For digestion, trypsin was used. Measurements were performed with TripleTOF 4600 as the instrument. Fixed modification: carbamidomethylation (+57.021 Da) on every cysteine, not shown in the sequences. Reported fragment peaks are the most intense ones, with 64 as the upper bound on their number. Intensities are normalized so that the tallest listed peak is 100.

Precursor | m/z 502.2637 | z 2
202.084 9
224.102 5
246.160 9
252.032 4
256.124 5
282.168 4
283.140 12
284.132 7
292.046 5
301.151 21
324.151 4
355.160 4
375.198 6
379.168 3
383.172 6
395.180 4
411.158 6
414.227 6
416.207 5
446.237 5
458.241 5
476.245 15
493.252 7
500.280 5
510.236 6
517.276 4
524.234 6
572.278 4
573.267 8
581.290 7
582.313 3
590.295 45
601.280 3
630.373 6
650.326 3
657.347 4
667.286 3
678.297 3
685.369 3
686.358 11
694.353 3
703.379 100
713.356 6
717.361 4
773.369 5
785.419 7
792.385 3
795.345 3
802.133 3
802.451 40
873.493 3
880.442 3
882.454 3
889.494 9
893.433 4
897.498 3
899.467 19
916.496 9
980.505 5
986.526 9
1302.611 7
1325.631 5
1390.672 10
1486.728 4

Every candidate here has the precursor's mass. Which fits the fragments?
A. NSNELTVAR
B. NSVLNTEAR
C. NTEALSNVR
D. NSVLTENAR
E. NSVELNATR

B

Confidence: firm
Identified fragments:
* 202.084 = b2
* 246.160 = y2
* 283.140 = b3-H2O
* 301.151 = b3
* 375.198 = y3
* 414.227 = b4
* 458.241 = y4-H2O
* 476.245 = y4
* 493.252 = p-H2O 2+
* 572.278 = y5-H2O
* 573.267 = y5-NH3
* 590.295 = y5
* 685.369 = y6-H2O
* 686.358 = y6-NH3
* 703.379 = y6
* 785.419 = y7-NH3
* 802.451 = y7
* 889.494 = y8